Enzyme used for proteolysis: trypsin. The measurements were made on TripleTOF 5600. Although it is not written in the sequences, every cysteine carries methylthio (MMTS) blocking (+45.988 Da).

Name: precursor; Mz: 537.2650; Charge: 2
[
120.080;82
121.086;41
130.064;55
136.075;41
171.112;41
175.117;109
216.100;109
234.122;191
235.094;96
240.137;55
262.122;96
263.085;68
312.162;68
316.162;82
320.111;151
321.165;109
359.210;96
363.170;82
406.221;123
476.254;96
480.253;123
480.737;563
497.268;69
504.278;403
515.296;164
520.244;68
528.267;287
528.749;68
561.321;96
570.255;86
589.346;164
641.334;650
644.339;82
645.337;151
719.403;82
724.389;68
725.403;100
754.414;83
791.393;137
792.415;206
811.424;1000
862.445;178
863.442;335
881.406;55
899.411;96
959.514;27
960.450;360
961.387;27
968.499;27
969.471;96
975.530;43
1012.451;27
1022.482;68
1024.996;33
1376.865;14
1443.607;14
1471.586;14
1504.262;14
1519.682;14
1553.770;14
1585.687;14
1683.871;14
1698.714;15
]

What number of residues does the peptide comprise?
9 residues in total.

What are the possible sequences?
ICGLHTLDR
Confidence: very high, 99%

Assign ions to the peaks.
  171.112 GL internal
  175.117 y1
  235.094 a2
  263.085 b2
  312.162 y5-H2O^2
  320.111 b3
  321.165 y5^2
  406.221 y7^2
  480.737 y8^2
  504.278 y4
  528.267 parent-H2O^2
  528.749 parent-NH3^2
  570.255 b5
  641.334 y5
  754.414 y6
  811.424 y7
  881.406 b8-H2O
  899.411 b8
  960.450 y8

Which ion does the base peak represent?
m/z 811.424: y7, the last 7 residues (GLHTLDR), charge 1+.

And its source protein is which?
RNA-binding protein ZCH321 (ZCH321, Q57Y77), residues 186 to 194.

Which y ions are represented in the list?
y1, y4, y5, y6, y7 and y8.